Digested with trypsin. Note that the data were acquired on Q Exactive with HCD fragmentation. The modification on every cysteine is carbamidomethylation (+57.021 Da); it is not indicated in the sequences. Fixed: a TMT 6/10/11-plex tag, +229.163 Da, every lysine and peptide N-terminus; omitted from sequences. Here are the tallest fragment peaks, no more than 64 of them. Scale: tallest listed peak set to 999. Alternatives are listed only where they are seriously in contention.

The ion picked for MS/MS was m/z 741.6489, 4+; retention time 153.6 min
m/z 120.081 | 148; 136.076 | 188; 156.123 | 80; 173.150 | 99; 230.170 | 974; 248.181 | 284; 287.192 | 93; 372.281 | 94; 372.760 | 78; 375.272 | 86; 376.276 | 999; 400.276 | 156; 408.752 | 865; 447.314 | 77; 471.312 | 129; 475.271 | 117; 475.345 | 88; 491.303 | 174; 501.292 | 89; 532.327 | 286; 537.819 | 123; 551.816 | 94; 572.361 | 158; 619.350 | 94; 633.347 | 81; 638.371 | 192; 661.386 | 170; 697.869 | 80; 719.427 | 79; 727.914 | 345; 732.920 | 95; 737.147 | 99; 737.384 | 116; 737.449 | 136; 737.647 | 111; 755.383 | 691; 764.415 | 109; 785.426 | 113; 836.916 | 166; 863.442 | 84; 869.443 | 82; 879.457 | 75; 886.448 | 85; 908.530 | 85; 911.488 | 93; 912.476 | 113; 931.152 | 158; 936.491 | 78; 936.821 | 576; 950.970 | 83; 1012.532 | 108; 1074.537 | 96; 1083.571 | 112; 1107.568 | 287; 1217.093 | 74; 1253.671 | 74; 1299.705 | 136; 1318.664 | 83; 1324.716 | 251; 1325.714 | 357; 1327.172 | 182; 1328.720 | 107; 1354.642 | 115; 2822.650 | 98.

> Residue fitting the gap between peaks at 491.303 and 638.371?
Subtraction gives 147.068, which matches the residue mass of phenylalanine (F) (147.068).

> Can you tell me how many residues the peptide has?
Residues: 19.

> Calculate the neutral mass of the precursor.
2962.566 Da, from (m/z − 1.00728) × 4.

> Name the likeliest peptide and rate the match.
{"NKDQGTYEDYVEGLRVFDK": "confident, 99%"}

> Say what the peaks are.
120.081: F immonium; 136.076: Y immonium; 230.170: whole tag; 376.276: y1; 408.752: b3++; 491.303: y2; 501.292: b5++; 532.327: y7++; 551.816: b6++; 633.347: b7++; 638.371: y3; 697.869: b8++; 719.427: y4-H2O; 727.914: y10++; 737.147: parent-H2O++++; 755.383: b9++; 785.426: y11++; 836.916: b10++; 863.442: b18+++; 886.448: b11++; 950.970: b12++; 1074.537: y16++

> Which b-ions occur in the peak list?
b3, b5, b6, b7, b8, b9, b10, b11, b12 and b18.

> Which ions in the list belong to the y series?
y1, y2, y3, y7, y10, y11 and y16.

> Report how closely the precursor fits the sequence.
Error in ppm: +0.7 (calculated m/z 741.6484).

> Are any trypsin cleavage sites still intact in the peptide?
Missed cleavage count: 2; located after K2 and R15.